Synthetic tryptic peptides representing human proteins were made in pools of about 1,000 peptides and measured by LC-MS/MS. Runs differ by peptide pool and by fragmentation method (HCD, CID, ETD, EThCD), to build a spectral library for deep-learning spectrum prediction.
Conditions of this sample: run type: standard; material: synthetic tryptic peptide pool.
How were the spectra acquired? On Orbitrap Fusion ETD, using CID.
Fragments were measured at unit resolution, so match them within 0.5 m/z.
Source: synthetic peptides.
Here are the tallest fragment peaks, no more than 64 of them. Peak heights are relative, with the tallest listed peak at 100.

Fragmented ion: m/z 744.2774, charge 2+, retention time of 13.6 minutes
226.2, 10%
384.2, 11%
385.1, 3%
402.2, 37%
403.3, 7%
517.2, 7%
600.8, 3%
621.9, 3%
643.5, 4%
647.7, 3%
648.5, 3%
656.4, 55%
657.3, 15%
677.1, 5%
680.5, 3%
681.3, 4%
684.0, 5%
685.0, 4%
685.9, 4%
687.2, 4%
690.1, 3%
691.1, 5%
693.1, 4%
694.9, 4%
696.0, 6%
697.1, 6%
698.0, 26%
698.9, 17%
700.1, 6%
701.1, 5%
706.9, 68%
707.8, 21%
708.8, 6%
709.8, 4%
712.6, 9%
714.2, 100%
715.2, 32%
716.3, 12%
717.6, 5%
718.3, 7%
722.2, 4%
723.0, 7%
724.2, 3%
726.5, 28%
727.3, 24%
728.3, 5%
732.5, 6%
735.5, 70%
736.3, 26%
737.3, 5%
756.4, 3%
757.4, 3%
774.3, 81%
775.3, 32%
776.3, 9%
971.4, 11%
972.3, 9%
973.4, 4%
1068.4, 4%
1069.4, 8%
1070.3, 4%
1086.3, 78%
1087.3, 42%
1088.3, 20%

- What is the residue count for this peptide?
  A total of 13 residues.

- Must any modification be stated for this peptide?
  Modified: yes (carbamidomethylation on C1, carbamidomethylation on C3 and carbamidomethylation on C8).

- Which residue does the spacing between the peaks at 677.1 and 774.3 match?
  The match is proline (P): gap 97.2, residue mass 97.1.

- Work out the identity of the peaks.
  402.2: y4; 517.2: y5; 677.1: y6; 774.3: y7; 714.2: b6; 971.4: b8; 1086.3: b9; 656.4: b11^2; 706.9: b12^2; 384.2: y4-H2O; 756.4: y7-H2O; 1068.4: b9-H2O; 735.5: p-H2O^2; 403.3: y4 isotope; 715.2: b6 isotope; 775.3: y7 isotope; 1087.3: b9 isotope

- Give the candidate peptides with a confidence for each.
  C(cam)QC(cam)HGAPC(cam)DPQTG
Certainty: almost certain, 99%
Close rivals: none

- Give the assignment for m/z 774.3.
  The annotation at m/z 774.3 is y7, which stands for the last 7 residues (PCDPQTG), charge 1+.

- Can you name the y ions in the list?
  y4, y5, y6 and y7.

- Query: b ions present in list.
  b6, b8, b9, b11 and b12.